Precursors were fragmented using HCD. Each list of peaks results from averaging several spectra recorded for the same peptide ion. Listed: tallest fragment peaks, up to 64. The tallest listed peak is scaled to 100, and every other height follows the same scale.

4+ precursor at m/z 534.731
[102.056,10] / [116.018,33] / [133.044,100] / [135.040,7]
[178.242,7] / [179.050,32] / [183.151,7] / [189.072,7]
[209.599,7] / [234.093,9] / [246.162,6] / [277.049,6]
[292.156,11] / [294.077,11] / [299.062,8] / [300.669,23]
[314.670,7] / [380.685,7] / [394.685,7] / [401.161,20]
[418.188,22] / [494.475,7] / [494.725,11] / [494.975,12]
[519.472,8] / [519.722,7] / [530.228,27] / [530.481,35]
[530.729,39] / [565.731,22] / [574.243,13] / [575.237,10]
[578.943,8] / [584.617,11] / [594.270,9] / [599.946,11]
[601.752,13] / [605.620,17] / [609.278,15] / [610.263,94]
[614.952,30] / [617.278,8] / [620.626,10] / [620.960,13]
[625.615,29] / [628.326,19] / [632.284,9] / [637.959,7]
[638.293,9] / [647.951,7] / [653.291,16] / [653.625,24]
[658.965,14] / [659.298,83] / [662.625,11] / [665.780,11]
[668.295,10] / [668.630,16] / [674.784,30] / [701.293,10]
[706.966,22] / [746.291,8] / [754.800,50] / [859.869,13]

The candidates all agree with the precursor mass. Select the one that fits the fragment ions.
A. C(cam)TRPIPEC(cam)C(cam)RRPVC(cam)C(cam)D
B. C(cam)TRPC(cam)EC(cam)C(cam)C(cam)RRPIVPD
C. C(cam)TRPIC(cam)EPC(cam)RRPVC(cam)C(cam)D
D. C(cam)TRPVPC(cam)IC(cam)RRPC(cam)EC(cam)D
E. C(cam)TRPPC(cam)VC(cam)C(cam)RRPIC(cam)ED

C. Matches (b and y ions) = 12 for A, 6 for B, 14 for C, 8 for D and 6 for E.

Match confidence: 99%
Identified fragments: 102.06 Imm-E | 133.04 a1 | 209.60 b3²⁺ | 234.09 a2 | 294.08 y2 | 314.67 b5²⁺ | 394.69 b6²⁺ | 401.16 b3-NH3 | 418.19 b3 | 494.73 y15⁴⁺ | 494.98 y15⁴⁺ iso1 | 530.23 parent-H2O⁴⁺ | 530.48 parent-NH3⁴⁺ | 530.73 parent-NH3⁴⁺ iso1 | 601.75 y9-NH3²⁺ | 610.26 y9²⁺ | 614.95 b14³⁺ | 625.62 y14³⁺ | 628.33 b5 | 659.30 y15³⁺ | 668.30 b15³⁺ | 668.63 b15³⁺ iso1 | 674.78 y10²⁺ | 746.29 y11-NH3²⁺ | 754.80 y11²⁺ | 859.87 y13²⁺